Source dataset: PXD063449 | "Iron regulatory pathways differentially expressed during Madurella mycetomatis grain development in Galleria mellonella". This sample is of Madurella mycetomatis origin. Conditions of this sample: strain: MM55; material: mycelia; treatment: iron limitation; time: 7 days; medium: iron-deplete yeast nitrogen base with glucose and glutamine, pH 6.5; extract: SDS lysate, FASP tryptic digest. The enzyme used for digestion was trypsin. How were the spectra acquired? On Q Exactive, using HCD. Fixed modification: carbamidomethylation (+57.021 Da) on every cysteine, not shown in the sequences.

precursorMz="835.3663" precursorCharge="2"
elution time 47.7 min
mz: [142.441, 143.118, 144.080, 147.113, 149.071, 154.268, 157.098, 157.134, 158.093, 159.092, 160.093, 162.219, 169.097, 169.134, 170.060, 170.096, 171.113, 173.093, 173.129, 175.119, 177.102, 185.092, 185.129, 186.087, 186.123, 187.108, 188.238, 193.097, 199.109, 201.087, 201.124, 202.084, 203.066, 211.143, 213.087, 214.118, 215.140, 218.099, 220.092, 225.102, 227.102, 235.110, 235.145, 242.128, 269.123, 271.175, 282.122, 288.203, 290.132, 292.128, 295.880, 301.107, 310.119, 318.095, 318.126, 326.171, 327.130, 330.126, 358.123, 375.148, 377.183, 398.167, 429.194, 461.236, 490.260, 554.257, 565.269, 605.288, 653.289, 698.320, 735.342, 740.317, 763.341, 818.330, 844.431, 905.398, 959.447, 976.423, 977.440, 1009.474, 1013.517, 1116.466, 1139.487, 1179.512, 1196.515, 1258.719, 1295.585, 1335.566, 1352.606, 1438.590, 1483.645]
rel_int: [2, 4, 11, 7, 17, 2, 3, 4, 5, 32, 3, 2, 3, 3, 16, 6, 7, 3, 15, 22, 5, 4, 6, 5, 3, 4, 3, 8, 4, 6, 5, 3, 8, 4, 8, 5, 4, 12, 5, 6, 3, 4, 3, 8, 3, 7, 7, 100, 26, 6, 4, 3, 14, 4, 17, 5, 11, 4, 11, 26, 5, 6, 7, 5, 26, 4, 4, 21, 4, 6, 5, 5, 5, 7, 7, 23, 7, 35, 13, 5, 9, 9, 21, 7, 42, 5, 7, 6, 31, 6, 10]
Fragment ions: int(GV) 157.098, y1-NH3 158.093, immonium W 159.092, immonium W isotope 160.093, y1 175.119, int(AN) 186.087, int(DS) 203.066, int(GVG) 214.118, int(YA) 235.110, y2-NH3 271.175, y2 288.203, a2 290.132, int(GYA) 292.128, int(DDS) 318.095, b2 318.126, b3 375.148, int(GVGY) 377.183, y4 490.260, y5 605.288, y8 905.398, y9 976.423, y10 1139.487, y11 1196.515, y12 1295.585, y13 1352.606, y14 1483.645
Putative peptide: WMGVGYAANDDSDIR
Confidence in the match: almost certain
Could also be: -
PTMs: none
Elemental formula: C71H104N20O25S
Theoretical neutral mass: 1668.7202 Da
Intensity explained: 55%
Bond coverage: 11 of 14
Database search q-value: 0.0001
Protein match: 1,3-beta-glucanosyltransferase (MMYC01_206132, A0A175W1J3)
Protein positions: 192-206
Measured neutral mass: 1668.718 Da
Order taken from the database: A8-D10, S12-D13